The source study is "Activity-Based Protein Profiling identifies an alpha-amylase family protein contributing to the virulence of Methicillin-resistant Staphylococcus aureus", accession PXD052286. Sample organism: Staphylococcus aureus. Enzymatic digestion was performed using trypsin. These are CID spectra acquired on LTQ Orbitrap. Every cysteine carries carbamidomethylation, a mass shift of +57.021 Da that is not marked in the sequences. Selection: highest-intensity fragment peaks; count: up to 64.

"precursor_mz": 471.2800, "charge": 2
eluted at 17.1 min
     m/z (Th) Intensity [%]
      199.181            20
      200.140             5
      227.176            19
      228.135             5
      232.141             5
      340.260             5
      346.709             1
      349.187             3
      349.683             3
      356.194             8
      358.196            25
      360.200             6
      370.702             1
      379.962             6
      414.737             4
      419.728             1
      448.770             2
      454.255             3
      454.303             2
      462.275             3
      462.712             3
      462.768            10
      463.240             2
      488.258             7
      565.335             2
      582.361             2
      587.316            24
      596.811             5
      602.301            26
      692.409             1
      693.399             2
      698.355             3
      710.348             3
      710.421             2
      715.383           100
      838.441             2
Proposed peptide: LILNQQGR (99%)
Modifications: none; Calculated mass: 940.5454 Da; Cleavages seen: 6 of 7; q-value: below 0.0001; Protein's organism: Staphylococcus aureus; Observed mass: 940.545 Da
Ions assigned: 715.383 -> y6; 602.301 -> y5; 358.196 -> y6(2+); 199.181 -> a2; 227.176 -> b2; 462.768 -> prec-NH3(2+); 356.194 -> int(LNQ); 488.258 -> y4; 360.200 -> y3; 200.140 -> int(LN-CO); 228.135 -> int(LN); 232.141 -> y2; 340.260 -> b3; 414.737 -> y7(2+); 698.355 -> y6-NH3; 462.275 -> prec-H2O(2+); 349.683 -> y6-NH3(2+); 454.303 -> b4; 582.361 -> b5; 565.335 -> b5-NH3; 710.421 -> b6; 693.399 -> b6-NH3; 692.409 -> b6-H2O